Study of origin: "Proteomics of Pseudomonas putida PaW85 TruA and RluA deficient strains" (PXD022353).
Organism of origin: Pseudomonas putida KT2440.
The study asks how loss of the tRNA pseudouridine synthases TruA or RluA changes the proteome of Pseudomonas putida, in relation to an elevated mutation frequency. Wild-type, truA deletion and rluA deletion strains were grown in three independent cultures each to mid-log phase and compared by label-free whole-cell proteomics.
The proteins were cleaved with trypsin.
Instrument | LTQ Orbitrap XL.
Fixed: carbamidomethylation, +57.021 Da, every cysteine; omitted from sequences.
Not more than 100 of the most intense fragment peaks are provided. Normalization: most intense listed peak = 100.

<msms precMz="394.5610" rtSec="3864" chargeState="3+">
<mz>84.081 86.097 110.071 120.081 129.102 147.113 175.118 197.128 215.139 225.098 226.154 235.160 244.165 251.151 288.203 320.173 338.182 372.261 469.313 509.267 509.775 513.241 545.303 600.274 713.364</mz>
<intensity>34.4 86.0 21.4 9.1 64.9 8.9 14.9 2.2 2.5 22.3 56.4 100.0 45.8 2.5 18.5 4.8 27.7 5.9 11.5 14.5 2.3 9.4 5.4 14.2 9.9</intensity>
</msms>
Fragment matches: 147.11 = y1 +K | 244.17 = y2 +P | 372.26 = y3 +K | 469.31 = y4 +P | 235.16 = y4^2+ | 338.18 = b3 +ISH | 713.36 = b6 +LFD | 129.10 = y1-H2O | 226.15 = y2-H2O | 320.17 = b3-H2O | 509.78 = b9-NH3^2+ | 225.10 = SH internal | 251.15 = HL internal | 84.08 = immonium K-NH3 | 86.10 = immonium L/I | 110.07 = immonium H | 120.08 = immonium F
ID: ISHLFDPKPK (0.99)
PTMs: none | Share of listed intensity explained: 86% | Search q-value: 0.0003 | Taxon: Pseudomonas putida | Observed mass: 1180.661 Da | Order taken from the database: I1-H3, L4-D6